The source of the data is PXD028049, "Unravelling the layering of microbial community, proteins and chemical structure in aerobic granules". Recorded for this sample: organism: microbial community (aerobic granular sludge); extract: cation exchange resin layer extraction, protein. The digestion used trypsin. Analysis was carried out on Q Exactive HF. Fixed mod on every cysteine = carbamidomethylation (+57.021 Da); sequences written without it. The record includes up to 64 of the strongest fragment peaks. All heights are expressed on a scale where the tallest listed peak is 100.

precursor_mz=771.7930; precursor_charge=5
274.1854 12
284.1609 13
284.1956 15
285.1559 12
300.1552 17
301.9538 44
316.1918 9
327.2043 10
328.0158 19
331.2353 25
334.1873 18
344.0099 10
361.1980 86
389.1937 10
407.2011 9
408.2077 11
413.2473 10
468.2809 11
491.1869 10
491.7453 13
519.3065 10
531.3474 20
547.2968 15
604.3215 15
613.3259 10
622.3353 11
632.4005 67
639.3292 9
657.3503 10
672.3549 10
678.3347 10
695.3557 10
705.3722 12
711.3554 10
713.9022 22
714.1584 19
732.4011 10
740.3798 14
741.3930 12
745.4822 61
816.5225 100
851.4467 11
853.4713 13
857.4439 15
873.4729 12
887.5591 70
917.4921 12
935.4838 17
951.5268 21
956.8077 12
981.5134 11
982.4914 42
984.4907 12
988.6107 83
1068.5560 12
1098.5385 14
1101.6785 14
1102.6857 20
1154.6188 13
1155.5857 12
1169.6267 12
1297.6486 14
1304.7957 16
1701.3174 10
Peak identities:
  327.20 b3
  361.20 y2
  491.75 y8^2
  604.32 y4
  741.39 y5
  982.49 y8
  1297.65 y11
Candidates, best first:
1. VINDNFGIVEGLM[Oxidation]TTVHATTATQKTVDGPSHKDWR (tentative)
2. VINDNFGIIEGLMTTVHATTATQKTVDGPSHKDWR picked at isotope +2 (doubtful)
3. VINDN[Deamidated]FGIIEGLMTTVHATTATQKTVDGPSHKDWR picked at isotope +1 (doubtful)
Precursor neutral mass: 3853.929 Da